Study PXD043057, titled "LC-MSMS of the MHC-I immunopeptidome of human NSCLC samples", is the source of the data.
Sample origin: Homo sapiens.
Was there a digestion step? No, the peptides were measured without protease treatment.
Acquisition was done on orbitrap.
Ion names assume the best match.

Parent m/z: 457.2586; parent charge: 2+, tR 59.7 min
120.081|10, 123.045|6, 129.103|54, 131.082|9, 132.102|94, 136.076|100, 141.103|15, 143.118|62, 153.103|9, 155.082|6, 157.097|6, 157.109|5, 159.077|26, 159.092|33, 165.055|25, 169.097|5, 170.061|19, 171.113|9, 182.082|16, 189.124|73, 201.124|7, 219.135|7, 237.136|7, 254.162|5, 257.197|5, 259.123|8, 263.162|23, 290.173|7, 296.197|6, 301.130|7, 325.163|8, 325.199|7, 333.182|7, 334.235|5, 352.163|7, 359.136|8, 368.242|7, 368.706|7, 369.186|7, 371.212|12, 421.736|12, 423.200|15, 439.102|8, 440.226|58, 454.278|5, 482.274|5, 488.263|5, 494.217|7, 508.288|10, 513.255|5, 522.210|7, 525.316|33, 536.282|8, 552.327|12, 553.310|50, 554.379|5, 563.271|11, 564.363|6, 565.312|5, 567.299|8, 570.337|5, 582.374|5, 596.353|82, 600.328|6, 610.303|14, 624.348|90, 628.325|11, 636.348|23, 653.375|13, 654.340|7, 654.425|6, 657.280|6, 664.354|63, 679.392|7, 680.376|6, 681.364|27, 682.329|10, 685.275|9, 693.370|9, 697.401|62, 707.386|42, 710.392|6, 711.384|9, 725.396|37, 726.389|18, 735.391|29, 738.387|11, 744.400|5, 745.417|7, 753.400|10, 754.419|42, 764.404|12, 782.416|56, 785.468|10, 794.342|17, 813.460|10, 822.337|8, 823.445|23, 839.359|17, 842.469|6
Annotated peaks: y1 at 132.102, a2 at 141.103, b2 at 169.097, y2-H2O at 171.113, y2 at 189.124, y3 at 290.173, b3 at 325.199, internal PRD at 369.186, y8(2+) at 421.736, b4-NH3 at 423.200, b4 at 440.226, internal PRDI at 482.274, a5 at 525.316, b5-NH3 at 536.282, b5 at 553.310, a6 at 596.353, b6 at 624.348, a7 at 697.401, b7-H2O at 707.386, b7 at 725.396, y7 at 745.417, a8 at 754.419, b8-H2O at 764.404, b8 at 782.416, y8 at 842.469
Best hit: APRDIATGL
Reliability: 99%
Modifications: none
Chemical formula: C39H68N12O13
Calculated mass: 912.5029 Da
Share of listed intensity explained: 45%
Precursor neutral mass: 912.503 Da